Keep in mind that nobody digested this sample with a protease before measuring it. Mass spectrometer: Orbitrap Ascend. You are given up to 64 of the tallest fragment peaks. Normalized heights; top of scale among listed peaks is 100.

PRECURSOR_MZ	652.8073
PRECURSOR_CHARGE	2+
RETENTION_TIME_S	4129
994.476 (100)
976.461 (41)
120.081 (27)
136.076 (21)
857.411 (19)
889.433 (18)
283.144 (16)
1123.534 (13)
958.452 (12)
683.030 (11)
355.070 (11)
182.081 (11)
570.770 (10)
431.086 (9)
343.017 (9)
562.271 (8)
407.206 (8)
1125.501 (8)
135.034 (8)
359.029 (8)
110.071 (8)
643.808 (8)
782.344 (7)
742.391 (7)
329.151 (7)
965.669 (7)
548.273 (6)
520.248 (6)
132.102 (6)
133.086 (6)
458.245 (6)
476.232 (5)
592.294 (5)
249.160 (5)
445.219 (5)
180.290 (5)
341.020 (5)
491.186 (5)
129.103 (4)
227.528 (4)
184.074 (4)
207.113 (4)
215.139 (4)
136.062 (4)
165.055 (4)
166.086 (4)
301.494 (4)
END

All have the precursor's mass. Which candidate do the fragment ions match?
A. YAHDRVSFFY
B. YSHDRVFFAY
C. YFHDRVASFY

Best fit: C

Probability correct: 0.99
Fragment annotation: 994.48 is y8, 976.46 is b8, 120.08 is F immonium, 136.08 is Y immonium, 857.41 is y7, 889.43 is b7, 283.14 is a2, 1123.53 is b9, 958.45 is b8-18, 182.08 is y1, 562.27 is b9^2, 110.07 is H immonium, 643.81 is precursor-18^2, 742.39 is y6, 329.15 is y2, 445.22 is b7^2